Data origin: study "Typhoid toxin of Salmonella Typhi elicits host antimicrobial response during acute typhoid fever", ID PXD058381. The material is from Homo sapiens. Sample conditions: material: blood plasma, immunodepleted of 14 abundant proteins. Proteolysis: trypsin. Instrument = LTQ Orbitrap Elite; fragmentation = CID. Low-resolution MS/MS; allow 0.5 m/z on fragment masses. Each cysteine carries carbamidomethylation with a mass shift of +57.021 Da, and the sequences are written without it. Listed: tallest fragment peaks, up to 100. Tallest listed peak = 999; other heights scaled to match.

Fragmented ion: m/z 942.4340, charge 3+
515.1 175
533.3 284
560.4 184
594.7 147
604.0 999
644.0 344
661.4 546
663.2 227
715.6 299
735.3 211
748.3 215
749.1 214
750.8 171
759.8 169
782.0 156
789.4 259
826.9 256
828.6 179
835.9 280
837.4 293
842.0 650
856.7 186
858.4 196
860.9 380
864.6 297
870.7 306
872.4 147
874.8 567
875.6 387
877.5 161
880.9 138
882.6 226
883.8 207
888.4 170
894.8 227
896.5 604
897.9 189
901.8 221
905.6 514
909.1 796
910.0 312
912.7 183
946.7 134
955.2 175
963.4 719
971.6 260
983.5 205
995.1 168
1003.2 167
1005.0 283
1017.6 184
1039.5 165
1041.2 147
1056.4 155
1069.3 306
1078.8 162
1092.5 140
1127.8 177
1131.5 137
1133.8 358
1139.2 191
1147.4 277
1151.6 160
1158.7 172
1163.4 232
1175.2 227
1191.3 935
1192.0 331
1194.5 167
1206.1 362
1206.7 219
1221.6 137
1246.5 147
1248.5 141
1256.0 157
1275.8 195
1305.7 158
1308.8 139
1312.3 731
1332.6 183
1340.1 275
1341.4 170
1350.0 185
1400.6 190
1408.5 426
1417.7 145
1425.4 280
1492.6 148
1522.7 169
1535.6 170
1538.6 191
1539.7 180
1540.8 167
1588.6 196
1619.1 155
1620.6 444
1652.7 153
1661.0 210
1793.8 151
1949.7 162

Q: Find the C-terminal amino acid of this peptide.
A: Lysine [K].

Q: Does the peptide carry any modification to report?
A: No modifications to list.

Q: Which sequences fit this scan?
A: TTGGKDEEVVQCLSDGWSSQPTCRK - 0.99

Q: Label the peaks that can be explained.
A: 604.0 = y10++ or y15+++; 661.4 = y5+; 789.4 = y6+; 858.4 = y7-H2O+; 905.6 = y15++; 909.1 = y24+++; 955.2 = y16++; 963.4 = y8+; 1005.0 = y17++; 1069.3 = y18++; 1131.5 = b21++ or y9-H2O+; 1133.8 = y19++; 1191.3 = y20++; 1206.7 = y10+; 1312.3 = y23++; 1340.1 = b24++; 1408.5 = y12+; 1417.7 = b13+; 1949.7 = b18+

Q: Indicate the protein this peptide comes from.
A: Coagulation factor XIII B chain (F13B, P05160), residues 124 to 148.